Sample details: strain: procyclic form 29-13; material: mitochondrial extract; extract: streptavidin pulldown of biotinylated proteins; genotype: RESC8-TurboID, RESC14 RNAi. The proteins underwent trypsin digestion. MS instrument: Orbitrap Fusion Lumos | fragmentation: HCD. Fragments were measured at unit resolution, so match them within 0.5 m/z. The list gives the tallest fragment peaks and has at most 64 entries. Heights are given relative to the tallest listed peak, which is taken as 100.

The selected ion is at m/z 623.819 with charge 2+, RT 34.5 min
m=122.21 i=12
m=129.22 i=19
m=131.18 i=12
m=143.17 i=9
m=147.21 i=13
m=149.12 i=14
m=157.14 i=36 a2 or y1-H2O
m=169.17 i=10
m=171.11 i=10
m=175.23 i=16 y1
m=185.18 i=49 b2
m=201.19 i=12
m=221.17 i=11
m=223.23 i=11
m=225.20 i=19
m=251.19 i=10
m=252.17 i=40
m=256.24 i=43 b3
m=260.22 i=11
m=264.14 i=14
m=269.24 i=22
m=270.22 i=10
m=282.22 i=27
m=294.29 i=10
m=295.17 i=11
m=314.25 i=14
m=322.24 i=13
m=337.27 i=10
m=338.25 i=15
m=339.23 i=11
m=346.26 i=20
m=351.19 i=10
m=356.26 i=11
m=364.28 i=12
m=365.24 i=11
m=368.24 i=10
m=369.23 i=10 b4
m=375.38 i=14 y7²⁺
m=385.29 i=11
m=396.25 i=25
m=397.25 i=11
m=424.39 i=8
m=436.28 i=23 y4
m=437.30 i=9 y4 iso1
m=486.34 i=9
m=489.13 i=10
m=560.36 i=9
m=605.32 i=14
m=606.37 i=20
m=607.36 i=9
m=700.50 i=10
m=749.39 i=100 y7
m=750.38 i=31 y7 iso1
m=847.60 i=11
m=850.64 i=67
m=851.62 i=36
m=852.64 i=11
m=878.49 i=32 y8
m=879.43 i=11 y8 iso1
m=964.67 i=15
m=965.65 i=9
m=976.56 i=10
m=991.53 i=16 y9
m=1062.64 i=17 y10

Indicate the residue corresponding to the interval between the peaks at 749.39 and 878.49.
The gap equals 129.10 and corresponds to glutamate (E), which has a residue mass of 129.04.

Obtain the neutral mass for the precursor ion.
Mass (neutral) 1245.623 Da, computed as (m/z − 1.00728) × 2.

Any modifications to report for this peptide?
No reportable modification.

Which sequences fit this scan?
{"ALALEPTDSSSR": "secure"}

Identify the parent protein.
Uncharacterized protein (Tb09.211.1220, Q38E33), residues 97 to 108.